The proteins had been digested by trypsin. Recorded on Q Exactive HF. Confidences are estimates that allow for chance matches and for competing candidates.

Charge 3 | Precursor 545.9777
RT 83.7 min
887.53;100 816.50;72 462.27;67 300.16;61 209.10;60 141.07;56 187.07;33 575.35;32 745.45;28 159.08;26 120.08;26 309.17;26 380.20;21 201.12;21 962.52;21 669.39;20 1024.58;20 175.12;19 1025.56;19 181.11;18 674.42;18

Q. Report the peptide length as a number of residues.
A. Residues: 17.

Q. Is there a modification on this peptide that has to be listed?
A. Nope.

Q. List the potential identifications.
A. ADILGAAHAAAVLSSLR, very high

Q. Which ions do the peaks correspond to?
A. 159.08 (a(2)); 175.12 (y(1)); 181.11 (int(AH-CO)); 187.07 (b(2)); 201.12 (int(LS)); 209.10 (int(AH)); 300.16 (b(3)); 462.27 (y(4)); 575.35 (y(5)); 674.42 (y(6)); 745.45 (y(7)); 816.50 (y(8)); 887.53 (y(9)); 962.52 (b(11)); 1024.58 (y(10))

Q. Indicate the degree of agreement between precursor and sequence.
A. Expected m/z 545.9774; deviation +0.5 ppm.

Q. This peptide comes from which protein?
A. TetR/AcrR family transcriptional regulator (PWF71_09005, A0AAJ5SJE1, Microbacterium maritypicum), residues 149 to 165; number of other genes with the same peptide: 1.

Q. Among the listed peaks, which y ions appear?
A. y1, y4, y5, y6, y7, y8, y9 and y10.